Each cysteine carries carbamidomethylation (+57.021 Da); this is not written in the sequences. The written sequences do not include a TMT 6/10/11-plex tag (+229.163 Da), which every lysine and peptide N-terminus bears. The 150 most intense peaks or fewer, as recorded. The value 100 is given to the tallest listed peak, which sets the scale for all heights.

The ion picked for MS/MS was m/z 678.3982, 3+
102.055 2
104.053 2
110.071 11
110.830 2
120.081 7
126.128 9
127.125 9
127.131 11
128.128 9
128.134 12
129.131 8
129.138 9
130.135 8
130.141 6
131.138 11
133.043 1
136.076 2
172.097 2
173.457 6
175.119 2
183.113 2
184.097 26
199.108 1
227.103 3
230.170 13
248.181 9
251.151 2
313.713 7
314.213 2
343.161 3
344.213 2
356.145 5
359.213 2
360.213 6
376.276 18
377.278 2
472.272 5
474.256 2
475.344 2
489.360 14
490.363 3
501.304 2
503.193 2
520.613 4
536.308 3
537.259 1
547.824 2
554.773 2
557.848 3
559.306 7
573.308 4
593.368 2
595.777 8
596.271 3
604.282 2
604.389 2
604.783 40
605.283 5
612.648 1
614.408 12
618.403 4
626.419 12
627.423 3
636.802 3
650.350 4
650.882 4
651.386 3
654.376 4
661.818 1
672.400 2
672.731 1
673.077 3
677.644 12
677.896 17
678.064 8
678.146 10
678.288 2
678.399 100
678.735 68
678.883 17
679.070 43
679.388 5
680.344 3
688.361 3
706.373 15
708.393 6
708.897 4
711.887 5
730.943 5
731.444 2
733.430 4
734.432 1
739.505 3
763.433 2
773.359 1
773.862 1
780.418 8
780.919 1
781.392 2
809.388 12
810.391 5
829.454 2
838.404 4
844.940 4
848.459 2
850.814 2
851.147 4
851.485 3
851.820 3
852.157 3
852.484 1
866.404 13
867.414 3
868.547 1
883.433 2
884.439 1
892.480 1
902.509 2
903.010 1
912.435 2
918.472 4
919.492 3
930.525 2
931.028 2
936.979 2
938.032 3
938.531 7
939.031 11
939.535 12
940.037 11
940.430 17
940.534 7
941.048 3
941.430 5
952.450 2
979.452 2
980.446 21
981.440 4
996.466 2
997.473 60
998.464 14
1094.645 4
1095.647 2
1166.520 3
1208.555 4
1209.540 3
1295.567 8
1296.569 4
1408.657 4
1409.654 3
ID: EVDKALADDLEK [85%] or anything else [15%]
Mods: only the fixed ones; Molecular formula: C81[13C]12H156N17[15N]3O29; Theoretical neutral mass: 2032.1661 Da; Error: +3.3 ppm; Bond coverage: 8 of 11; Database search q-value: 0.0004; Protein: Protein SAAL1 (SAAL1, Q96ER3); Position in protein: 454-465; Species: Homo sapiens; Order not fixed by the main ion series: V2-D3, K4-A5, L10-E11
What each peak is:
376.28 y1
618.40 y3
733.43 y4
848.46 y5
919.49 y6
730.94 y9^2
359.21 b1
573.31 b3
501.30 b5^2
557.85 b6^2
593.37 b7^2
650.88 b8^2
708.39 b9^2
829.45 b11^2
678.40 precursor^3
102.06 immonium E
230.17 cleaved tag
126.13 reporter ion
127.13 reporter ion
127.13 reporter ion
128.13 reporter ion
128.13 reporter ion
129.13 reporter ion
129.14 reporter ion
130.14 reporter ion
130.14 reporter ion
131.14 reporter ion
377.28 y1 iso1
651.39 b8^2 iso1
678.74 precursor^3 iso1
679.07 precursor^3 iso2
708.90 b9^2 iso1
731.44 y9^2 iso1
734.43 y4 iso1
Apparently also in the isolation window: TYGEEMPEEIHLK (3+), giving y2 489.36, y3 626.42, b4 680.34, y4 739.51, b5 809.39, y5 868.55, b6 940.43, y7 1094.65, b8 1166.52, b9 1295.57, b10 1408.66

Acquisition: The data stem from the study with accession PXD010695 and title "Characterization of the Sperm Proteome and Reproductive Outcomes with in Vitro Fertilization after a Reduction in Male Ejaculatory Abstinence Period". The sample is from Homo sapiens. Proteins were subjected to digestion with trypsin. Which instrument and fragmentation? Orbitrap Fusion and HCD.